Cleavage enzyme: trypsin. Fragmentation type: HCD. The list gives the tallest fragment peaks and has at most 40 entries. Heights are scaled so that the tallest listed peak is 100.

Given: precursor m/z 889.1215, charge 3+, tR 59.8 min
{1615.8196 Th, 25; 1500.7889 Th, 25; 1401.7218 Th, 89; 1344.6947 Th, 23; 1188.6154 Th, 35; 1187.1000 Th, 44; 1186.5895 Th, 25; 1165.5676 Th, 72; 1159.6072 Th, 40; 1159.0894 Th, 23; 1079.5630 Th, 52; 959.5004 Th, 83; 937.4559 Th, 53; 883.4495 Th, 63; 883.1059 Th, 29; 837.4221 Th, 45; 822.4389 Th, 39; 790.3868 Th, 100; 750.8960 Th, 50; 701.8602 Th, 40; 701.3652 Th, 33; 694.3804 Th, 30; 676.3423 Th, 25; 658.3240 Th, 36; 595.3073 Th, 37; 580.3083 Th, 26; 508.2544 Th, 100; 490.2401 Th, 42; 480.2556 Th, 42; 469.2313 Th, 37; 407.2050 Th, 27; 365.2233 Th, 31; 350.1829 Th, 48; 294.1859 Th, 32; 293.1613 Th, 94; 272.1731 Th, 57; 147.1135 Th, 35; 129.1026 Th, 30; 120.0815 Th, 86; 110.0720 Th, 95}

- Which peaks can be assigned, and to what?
  110.07 (imm H), 120.08 (imm F), 129.10 (y1-H2O), 147.11 (y1), 293.16 (b2), 294.19 (y2), 350.18 (b3), 365.22 (y3), 407.21 (b4), 469.23 (b9²⁺), 480.26 (y8²⁺), 490.24 (b5-H2O), 508.25 (b5), 580.31 (y10²⁺), 595.31 (y5), 658.32 (b7-H2O), 676.34 (b7), 694.38 (y6), 701.37 (y14²⁺), 750.90 (y15²⁺), 790.39 (b8), 822.44 (y7), 837.42 (y25³⁺), 883.11 (p-H2O³⁺), 883.45 (p-NH3³⁺), 937.46 (b9), 959.50 (y8), 1079.56 (y21²⁺), 1159.61 (y10), 1165.57 (b11), 1186.59 (b24²⁺), 1187.10 (y24²⁺), 1344.69 (y13), 1401.72 (y14), 1500.79 (y15), 1615.82 (y16)

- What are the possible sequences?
  [Acetyl]-LHGGTPANFLDVGGGATVHQVTEAFK
Posterior probability: 0.99